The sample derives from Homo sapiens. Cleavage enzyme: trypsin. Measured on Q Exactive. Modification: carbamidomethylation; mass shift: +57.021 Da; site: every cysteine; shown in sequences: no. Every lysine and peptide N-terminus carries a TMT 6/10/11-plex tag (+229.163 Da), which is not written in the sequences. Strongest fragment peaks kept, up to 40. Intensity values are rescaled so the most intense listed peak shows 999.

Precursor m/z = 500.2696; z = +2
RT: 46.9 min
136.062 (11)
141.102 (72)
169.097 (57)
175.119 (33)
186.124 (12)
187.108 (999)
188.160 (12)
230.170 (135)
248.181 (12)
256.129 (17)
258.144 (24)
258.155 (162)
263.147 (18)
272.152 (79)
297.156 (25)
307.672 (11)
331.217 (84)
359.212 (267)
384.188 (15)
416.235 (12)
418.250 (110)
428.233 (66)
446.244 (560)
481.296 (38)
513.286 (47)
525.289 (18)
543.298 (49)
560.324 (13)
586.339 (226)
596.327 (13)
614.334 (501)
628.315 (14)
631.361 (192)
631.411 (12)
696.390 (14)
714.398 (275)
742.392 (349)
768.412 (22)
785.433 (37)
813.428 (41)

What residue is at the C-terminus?
Alanine, A.

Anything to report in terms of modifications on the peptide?
No, none.

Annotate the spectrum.
187.108: y2 +PA, 258.144: y3 +A, 359.212: b1 +E, 446.244: b2 +S, 543.298: b3 +P, 614.334: b4 +A, 742.392: b5 +Q, 813.428: b6 +A, 169.097: y2-H2O, 428.233: b2-H2O, 525.289: b3-H2O, 596.327: b4-H2O, 331.217: a1, 418.250: a2, 586.339: a4, 714.398: a5, 785.433: a6, 256.129: internal SPA, 297.156: internal PAQ, 384.188: internal SPAQ, 230.170: cleaved tag

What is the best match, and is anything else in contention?
ESPAQAPA, confident

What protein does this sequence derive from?
DDRGK domain-containing protein 1 (DDRGK1, Q96HY6), residues 307 to 314.

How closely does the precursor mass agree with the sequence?
Error +1.1 ppm vs. calculated m/z 500.2691.

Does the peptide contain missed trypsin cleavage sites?
The peptide contains none.

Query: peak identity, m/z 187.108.
The annotation at m/z 187.108 is y2, which stands for the last 2 residues (PA), charge 1+.